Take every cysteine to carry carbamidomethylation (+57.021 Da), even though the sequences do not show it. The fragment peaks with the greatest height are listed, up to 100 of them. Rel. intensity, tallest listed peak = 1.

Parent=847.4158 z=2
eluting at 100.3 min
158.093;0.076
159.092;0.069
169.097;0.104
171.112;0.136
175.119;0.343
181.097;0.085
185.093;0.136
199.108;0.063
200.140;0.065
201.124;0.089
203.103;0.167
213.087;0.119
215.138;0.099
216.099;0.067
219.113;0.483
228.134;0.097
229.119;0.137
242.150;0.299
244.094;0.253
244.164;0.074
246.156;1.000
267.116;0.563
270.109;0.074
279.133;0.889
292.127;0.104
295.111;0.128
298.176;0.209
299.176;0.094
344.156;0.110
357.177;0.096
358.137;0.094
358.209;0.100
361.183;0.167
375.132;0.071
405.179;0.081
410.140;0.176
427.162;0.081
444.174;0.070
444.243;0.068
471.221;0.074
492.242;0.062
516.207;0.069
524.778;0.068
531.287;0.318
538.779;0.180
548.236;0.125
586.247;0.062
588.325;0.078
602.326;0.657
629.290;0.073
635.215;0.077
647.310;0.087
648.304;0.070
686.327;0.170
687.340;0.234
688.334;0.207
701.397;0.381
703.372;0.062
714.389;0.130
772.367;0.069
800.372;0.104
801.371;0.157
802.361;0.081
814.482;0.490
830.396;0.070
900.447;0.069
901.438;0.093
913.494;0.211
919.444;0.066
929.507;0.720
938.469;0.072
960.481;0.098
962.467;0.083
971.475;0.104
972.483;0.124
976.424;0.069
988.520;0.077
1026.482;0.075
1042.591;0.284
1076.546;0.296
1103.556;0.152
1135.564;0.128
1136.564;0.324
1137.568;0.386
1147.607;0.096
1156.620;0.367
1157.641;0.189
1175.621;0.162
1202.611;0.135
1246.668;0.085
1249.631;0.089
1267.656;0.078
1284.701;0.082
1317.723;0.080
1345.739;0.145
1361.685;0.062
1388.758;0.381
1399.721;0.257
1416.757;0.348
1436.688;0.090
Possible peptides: {"YMDQNLDLVAGIDAR": "99%"}
Modified residues: none; Cleavages seen: 12 of 14; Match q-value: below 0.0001; Source protein: Adenine phosphoribosyltransferase (apt, Q1LRM9); Residues: 59-73; Organism: Cupriavidus metallidurans
Marked peaks: y1 (175.119) | y2 (246.156) | y3 (361.183) | y5 (531.287) | y6 (602.326) | y7 (701.397) | y8 (814.482) | y9 (929.507) | y10 (1042.591) | y11 (1156.620) | y12 (1284.701) | y13 (1399.721) | b2 (295.111) | b3 (410.140) | y1-NH3 (158.093) | y3-NH3 (344.156) | y12-NH3 (1267.656) | b5-NH3 (635.215) | a2 (267.116) | internal-VAG (228.134) | internal-AGI (242.150) | internal-AGID (357.177) | internal-DQN (358.137) | internal-MDQ (375.132) | internal-DQNL (471.221)

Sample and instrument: Species: Cupriavidus metallidurans CH34. Sample conditions: medium: Tris-buffered mineral salt medium with sodium gluconate. Proteins were subjected to digestion with trypsin. The mass spectrometer used was Orbitrap Exploris 480, with HCD as the fragmentation method.